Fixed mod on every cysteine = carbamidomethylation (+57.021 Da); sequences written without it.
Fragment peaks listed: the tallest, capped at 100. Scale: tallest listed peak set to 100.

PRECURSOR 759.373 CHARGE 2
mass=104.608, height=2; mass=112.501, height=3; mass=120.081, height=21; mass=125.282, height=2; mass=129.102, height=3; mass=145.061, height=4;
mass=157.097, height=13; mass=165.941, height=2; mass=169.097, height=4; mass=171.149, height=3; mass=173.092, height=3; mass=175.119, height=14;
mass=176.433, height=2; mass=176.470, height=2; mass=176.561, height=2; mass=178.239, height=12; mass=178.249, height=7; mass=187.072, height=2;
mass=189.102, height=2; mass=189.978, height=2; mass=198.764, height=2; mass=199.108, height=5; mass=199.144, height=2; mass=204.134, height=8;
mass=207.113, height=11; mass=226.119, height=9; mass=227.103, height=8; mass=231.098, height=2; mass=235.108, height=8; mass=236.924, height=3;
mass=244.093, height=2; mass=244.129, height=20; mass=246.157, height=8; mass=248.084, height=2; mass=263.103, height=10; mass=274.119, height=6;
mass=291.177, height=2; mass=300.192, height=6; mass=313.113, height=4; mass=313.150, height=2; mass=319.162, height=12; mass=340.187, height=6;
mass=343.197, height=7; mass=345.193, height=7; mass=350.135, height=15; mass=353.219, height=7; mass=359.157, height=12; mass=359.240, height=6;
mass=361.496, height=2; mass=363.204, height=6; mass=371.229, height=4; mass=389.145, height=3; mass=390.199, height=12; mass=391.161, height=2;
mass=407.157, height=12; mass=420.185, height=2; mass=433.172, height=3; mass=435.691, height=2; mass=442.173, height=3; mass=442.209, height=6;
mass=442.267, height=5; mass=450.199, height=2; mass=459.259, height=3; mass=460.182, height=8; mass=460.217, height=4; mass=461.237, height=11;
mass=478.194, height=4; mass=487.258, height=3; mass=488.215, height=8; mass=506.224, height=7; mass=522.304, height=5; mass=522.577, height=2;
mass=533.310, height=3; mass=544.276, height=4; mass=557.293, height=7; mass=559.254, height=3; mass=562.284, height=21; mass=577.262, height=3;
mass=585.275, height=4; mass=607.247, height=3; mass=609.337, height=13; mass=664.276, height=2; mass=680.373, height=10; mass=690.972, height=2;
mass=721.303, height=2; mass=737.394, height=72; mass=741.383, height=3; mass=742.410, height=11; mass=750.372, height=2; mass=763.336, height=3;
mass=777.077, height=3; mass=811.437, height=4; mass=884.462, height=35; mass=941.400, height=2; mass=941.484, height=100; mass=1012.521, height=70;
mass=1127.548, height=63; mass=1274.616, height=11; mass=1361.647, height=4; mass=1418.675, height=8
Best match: VGSFDAGFGASYLAR
Probability correct: 0.99
Formula: C69H100N18O21
Calculated monoisotopic mass: 1516.7310 Da
Cleavages seen: 14 of 14
Protein: 1,4-dihydroxy-2-naphthoyl-CoA synthase (menB, A0A2A6EHD2)
Location: 149-163
Organism: Prevotella intermedia
What each peak is:
941.484  y9+
737.394  y7+
1012.521  y10+
1127.548  y11+
884.462  y8+
120.081  immonium F
244.129  b3+
350.135  internal-SFD
175.119  y1+
157.097  b2+
609.337  y5+
407.157  internal-GSFD
1274.616  y12+
207.113  internal-SF-CO
263.103  internal-FD
680.373  y6+
226.119  b3-H2O+
235.108  internal-SF
488.215  b5-H2O+
246.157  y2+
1418.675  y14+
506.224  b5+
359.240  y3+
522.304  y4+
145.061  internal-GS
1361.647  y13+
129.102  a2+
559.254  b6-H2O+
763.336  b8-H2O+
577.262  b6+
750.372  p-H2O++
391.161  internal-FDAG
187.072  internal-DA
244.093  internal-DAG

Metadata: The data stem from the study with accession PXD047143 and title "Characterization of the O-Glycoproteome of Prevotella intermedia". The sample was obtained from Prevotella intermedia ATCC 25611 = DSM 20706. The sample: strain: ATCC 25611. Cleaved with trypsin. Mass spectrometer Orbitrap Fusion Lumos, fragmentation HCD.